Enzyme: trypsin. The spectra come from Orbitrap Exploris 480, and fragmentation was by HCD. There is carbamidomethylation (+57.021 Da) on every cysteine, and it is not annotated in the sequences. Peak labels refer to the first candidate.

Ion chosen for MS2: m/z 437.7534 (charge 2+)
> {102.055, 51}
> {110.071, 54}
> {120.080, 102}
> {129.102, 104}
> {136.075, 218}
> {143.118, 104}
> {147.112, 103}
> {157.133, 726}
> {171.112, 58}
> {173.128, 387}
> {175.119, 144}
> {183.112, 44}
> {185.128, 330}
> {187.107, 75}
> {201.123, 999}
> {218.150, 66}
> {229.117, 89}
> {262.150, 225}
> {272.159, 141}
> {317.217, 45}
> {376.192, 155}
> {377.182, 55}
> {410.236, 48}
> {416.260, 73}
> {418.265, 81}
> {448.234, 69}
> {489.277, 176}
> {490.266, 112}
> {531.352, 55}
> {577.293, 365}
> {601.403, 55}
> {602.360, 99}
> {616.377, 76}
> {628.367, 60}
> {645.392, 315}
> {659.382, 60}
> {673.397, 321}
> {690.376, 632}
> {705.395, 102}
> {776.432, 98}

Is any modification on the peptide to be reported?
Nope.

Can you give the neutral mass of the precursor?
Neutral mass: 873.492 Da; formula: (m/z − 1.00728) × 2.

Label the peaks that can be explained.
175.119 = y1+, 262.150 = y2+, 490.266 = y4+, 577.293 = y5+, 690.376 = y6+, 185.128 = b2+, 157.133 = a2+

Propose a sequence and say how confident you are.
AILSLDSR (confidence 0.99)
Another precursor seems to contribute: SIALLGSGR (2+), giving 201.123 = b2+, 272.159 = b3+, 376.192 = y4+, 489.277 = y5+, 602.360 = y6+, 673.397 = y7+